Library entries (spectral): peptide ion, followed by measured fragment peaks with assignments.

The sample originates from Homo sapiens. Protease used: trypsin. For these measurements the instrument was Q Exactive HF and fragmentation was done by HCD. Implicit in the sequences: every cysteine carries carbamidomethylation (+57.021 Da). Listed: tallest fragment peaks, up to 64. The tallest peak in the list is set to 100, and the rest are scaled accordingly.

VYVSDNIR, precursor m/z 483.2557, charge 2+
101.071	6	?
102.055	2	?
104.053	4	?
110.071	6	?
112.087	2	Imm-R-NH3
113.071	1	?
116.071	1	?
119.049	2	?
129.102	7	?
130.086	4	?
136.076	100	Imm-Y
147.113	4	?
158.093	5	y1-NH3
159.113	2	internal VS-CO
166.049	7	?
172.108	3	?
173.128	2	?
175.119	22	y1
183.076	14	?
187.107	1	internal VS
200.103	14	?
200.139	2	?
230.077	2	internal DN
232.139	8	?
235.144	79	a2
245.076	1	?
246.155	3	?
247.105	1	?
263.139	30	b2
279.097	2	?
339.202	3	?
347.167	2	?
359.240	5	?
363.703	1	?
385.219	2	y3-NH3
402.194	1	?
402.246	22	y3
408.139	3	?
416.178	1	internal VSDN
430.193	2	internal SDNI
438.714	5	?
460.249	1	?
461.250	2	?
488.283	12	?
517.270	7	y4
563.299	1	?
572.291	1	?
586.288	1	y5-H2O
587.288	3	?
589.290	2	?
590.296	5	?
603.309	13	?
604.304	65	y5
616.345	2	?
685.360	4	y6-H2O
686.355	3	?
703.372	99	y6
721.332	2	?
749.349	1	?
766.372	42	?
779.356	1	?
866.435	27	y7
877.404	8	?
893.388	1	?
Reliability: very strong

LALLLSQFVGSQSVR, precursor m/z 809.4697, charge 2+
136.075	9	?
143.118	8	?
185.128	13	b2
297.154	13	internal QSV-H2O
298.211	76	b3
315.166	9	internal QSV
383.301	12	a4
411.295	40	b4
620.304	10	?
633.324	31	y6
732.394	32	y7
861.447	11	y8-H2O
879.461	34	y8
1007.527	14	y9
1094.560	100	y10
1204.606	11	?
1207.641	55	y11
Reliability: very strong